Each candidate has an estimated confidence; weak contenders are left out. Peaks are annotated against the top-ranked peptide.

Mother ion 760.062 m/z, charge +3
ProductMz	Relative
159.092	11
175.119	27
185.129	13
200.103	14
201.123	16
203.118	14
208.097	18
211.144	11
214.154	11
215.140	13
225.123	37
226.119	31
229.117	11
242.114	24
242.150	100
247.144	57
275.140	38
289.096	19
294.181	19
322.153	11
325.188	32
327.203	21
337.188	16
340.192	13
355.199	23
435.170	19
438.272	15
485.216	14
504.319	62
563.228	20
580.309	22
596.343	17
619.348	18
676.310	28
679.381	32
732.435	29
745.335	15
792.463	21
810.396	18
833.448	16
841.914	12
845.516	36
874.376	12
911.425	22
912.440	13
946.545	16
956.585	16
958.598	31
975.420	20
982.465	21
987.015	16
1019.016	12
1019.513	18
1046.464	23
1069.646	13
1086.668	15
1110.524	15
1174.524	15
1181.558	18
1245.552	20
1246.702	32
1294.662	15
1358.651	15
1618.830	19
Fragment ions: {"175.12": "y(1) +R", "322.15": "y(2) +M(+15.99)", "485.22": "y(3) +Y", "745.34": "y(5) +M(+15.99)L", "874.38": "y(6) +E", "975.42": "y(7) +T", "1046.46": "y(8) +A", "1174.52": "y(9) +Q", "1245.55": "y(10) +A", "1358.65": "y(11) +L", "841.91": "y(14)++ +PQV", "1019.02": "y(18)++", "242.15": "b(2) +LQ", "596.34": "b(6)", "911.43": "y(7)-CH4SO", "982.47": "y(8)-CH4SO", "1110.52": "y(9)-CH4SO", "1181.56": "y(10)-CH4SO", "1618.83": "y(14)-CH4SO", "987.02": "y(18)-CH4SO++", "225.12": "b(2)-NH3", "214.15": "a(2)", "242.11": "int PGS", "325.19": "int PQV", "355.20": "int PGSL", "438.27": "int LPQV", "580.31": "int PGSLPQ", "1019.51": "y(18)++ iso1"}
Proposed peptide: LQPGSLPQVLAQATEM(+15.99)LYM(+15.99)R - firm
Formula: C99H164N26O31S2; Share of listed intensity explained: 44%; Cleavages seen: 12 of 19; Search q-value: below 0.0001

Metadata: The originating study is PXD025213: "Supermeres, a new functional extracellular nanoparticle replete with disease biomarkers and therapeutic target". The sample is from Homo sapiens. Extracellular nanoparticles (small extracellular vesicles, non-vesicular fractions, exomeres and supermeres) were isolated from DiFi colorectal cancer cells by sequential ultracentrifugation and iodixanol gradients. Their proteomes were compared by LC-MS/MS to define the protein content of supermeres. The digesting enzyme was trypsin. Measured on Q Exactive Plus (HCD).